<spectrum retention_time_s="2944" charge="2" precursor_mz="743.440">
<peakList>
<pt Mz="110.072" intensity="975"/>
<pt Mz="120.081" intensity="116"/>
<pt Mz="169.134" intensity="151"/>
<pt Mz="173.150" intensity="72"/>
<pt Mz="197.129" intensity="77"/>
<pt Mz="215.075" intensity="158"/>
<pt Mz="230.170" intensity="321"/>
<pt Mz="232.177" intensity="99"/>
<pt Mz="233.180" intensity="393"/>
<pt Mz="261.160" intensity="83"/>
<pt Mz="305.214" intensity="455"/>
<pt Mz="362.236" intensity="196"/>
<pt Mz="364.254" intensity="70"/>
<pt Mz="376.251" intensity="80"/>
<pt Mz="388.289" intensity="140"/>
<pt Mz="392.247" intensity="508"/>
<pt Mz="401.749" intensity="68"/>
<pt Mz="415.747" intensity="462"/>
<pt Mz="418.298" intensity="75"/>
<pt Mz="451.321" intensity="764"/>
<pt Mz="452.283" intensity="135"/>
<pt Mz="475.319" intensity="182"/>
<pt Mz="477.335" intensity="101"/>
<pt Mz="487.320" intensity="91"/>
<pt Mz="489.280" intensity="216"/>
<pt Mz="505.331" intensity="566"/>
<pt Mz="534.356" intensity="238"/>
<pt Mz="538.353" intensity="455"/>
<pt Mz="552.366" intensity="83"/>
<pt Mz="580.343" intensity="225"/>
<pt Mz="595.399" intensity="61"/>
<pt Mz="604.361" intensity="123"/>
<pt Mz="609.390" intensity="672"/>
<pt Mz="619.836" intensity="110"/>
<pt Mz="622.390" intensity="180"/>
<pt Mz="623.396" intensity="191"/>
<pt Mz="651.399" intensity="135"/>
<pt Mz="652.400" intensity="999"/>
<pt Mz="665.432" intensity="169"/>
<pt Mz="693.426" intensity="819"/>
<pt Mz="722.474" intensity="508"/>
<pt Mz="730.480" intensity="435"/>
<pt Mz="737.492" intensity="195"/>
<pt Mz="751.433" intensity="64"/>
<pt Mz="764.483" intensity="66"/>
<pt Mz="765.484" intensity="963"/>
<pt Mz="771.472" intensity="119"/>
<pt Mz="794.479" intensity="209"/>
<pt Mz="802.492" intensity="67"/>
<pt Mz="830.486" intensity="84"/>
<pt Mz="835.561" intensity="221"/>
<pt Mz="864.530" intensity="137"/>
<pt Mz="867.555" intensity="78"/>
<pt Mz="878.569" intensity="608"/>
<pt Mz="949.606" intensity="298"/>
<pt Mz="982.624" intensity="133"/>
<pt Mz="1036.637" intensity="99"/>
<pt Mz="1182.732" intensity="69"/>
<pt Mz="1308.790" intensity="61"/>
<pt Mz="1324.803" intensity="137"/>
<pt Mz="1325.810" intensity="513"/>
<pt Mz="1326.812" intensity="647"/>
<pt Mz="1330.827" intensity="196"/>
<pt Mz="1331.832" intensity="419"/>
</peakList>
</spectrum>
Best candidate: unidentified

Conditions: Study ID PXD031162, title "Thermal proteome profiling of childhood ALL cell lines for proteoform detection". Sample: Homo sapiens. Experimental condition: material: cells; health: childhood B cell precursor acute lymphoblastic leukemia; extract: soluble protein after heat treatment; fraction: 56. Peptides were produced with trypsin as the protease. The spectra come from Q Exactive HF, and fragmentation was by HCD.